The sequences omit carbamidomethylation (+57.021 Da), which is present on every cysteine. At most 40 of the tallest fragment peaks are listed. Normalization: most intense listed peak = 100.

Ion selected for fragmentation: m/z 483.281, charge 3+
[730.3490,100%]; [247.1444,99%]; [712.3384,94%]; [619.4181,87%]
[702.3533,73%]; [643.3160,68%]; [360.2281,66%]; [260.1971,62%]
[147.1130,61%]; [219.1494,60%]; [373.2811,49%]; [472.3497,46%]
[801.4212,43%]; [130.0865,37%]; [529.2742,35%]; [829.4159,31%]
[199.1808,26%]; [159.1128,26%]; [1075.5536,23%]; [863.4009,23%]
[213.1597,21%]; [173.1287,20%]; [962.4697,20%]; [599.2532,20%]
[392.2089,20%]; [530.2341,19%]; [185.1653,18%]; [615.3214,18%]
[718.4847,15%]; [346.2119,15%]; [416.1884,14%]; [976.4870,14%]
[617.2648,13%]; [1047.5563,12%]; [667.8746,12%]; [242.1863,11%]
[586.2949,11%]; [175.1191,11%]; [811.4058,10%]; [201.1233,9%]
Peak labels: 147.1130 (y1 +K), 260.1971 (y2 +I), 373.2811 (y3 +L), 472.3497 (y4 +V), 619.4181 (y5 +F), 718.4847 (y6 +V), 667.8746 (y13++), 201.1233 (b2 +IS), 529.2742 (b5 +RGD), 586.2949 (b6 +G), 643.3160 (b7 +G), 730.3490 (b8 +S), 829.4159 (b9 +V), 976.4870 (b10 +F), 1075.5536 (b11 +V), 130.0865 (y1-NH3), 242.1863 (y2-H2O), 712.3384 (b8-H2O), 811.4058 (b9-H2O), 173.1287 (a2), 615.3214 (a7), 702.3533 (a8), 801.4212 (a9), 1047.5563 (a11), 185.1653 (internal VL-CO), 213.1597 (internal VL), 219.1494 (internal VF-CO), 247.1444 (internal VF), 346.2119 (internal VFV), 360.2281 (internal FVL), 416.1884 (internal SRGD)
Candidate peptides:
1) ISRGDGGSVFVLIK | almost certain
Modifications: none; Elemental formula: C65H110N18O19; Matched intensity: 88%; Cleavages seen: 11 of 13; From protein: Plastid lipid-associated protein/fibrillin conserved domain-containing protein (KK1_017258, A0A151T6N6); Residues: 289-302; Organism: Cajanus cajan; Residues whose order the peaks leave open: R3-D5

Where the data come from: Derived from Cajanus cajan. The proteins were cleaved with trypsin. Tandem mass spectra were obtained on Q Exactive HF.